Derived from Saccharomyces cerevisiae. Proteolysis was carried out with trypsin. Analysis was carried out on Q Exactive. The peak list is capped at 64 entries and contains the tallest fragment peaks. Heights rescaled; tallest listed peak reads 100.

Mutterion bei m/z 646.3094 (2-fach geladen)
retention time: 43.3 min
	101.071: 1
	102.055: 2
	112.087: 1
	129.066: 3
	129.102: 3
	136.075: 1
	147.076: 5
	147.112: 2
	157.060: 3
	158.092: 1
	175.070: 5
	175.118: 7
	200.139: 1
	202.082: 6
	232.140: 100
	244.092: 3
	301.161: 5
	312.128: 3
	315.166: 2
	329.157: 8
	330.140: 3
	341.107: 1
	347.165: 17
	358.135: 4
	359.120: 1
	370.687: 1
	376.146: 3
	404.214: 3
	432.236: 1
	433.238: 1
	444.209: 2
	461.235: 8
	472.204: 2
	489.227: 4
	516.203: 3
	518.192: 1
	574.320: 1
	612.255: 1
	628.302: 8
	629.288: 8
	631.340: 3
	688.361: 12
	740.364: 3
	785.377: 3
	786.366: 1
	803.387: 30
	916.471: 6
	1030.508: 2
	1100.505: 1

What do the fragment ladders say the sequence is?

The 2+ precursor ion, m/z 646.3094, has neutral mass 1290.604 Da.

Series: y; read from: C-terminus; start: water plus a proton (19.018):
y1 147.112: +128.094 = K
y ion 404.214: +257.102 = maybe A + W, or E + Q; order not shown
y ion 461.235: +57.021 = G
y ion 574.320: +113.085 = L/I
y ion 631.340: +57.020 = G
y ion 688.361: +57.021 = G
y ion 803.387: +115.026 = a mass that would fit D
y ion 916.471: +113.084 = L/I
y ion 1030.508: +114.037 = N
From the end of the y ladder to the whole peptide (MH+): 261.10 = maybe F + N; order not shown

The b ions, taken from the N-terminus, build up from a proton (1.007):
b2 175.070: +174.063 = a mass that would fit S + S
b4 376.146: +201.076 = maybe N + S; order not shown
b5 489.227: +113.081 = L/I

The complement of y 1030.508 lies 87.04 from b 175.070: S

These singly charged ions give only part of the sequence: (174.063 Da)SNL(115.026 Da)GGLG(257.102 Da)K. L is written for L/I.

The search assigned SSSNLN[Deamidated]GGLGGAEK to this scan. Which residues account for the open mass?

174.063 Da is SS, whose residues add up to 174.064.
115.026 Da is N[Deamidated], whose residues add up to 115.027.
257.102 Da is GAE, whose residues add up to 257.101.
The peptide's calculated mass is 1290.605 Da.

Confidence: very high
Explained peaks: 102.06 imm E, 129.10 y1-H2O, 147.08 a2, 147.11 y1, 157.06 b2-H2O, 175.07 b2, 244.09 b3-H2O, 315.17 SNL internal, 358.14 b4-H2O, 359.12 b4-NH3, 376.15 b4, 404.21 y4, 444.21 y5-NH3, 461.24 y5, 472.20 b5-NH3, 489.23 b5, 574.32 y6, 631.34 y7, 688.36 y8, 785.38 y9-H2O, 786.37 y9-NH3, 803.39 y9, 916.47 y10, 1030.51 y11